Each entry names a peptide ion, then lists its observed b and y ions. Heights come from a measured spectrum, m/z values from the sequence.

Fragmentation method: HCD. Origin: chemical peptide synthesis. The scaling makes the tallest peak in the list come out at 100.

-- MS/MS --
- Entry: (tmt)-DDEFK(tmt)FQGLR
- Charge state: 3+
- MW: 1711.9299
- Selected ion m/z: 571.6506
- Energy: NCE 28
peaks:
[175.119] 100 <y1+> / [288.203] 4 <y2+> / [345.197] 28 <b1+> / [460.224] 80 <b2+> /
[547.300] 68 <b5++> / [562.843] 55 <y7++> / [589.267] 37 <b3+> / [620.352] 9 <y5+> /
[620.834] 31 <b6++> / [627.364] 87 <y8++> / [684.877] 66 <y9++> / [713.374] 47 <b8++> /
[769.916] 60 <b9++>

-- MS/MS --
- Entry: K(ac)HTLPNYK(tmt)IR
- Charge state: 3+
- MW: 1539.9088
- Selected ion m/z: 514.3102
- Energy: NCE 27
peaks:
[175.119] 5 <y1+> / [308.172] 43 <b2+> / [409.219] 4 <b3+> / [510.314] 27 <y6++> /
[522.303] 2 <b4+> / [566.856] 19 <y7++> / [617.379] 100 <y8++> / [627.364] 3 <b8++> /
[645.461] 3 <y3+> / [683.906] 2 <b9++> / [685.909] 14 <y9++> / [1019.620] 1 <y6+>

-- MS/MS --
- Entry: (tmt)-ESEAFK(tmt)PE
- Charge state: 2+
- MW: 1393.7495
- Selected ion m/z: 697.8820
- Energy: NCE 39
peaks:
[245.113] 24 <y2+> / [359.213] 44 <b1+> / [446.245] 22 <b2+> / [575.287] 49 <b3+> /
[575.829] 100 <b6++> / [602.371] 27 <y3+> / [646.325] 53 <b4+> / [749.440] 19 <y4+> /
[793.393] 41 <b5+> / [820.477] 29 <y5+> / [1036.551] 17 <y7+>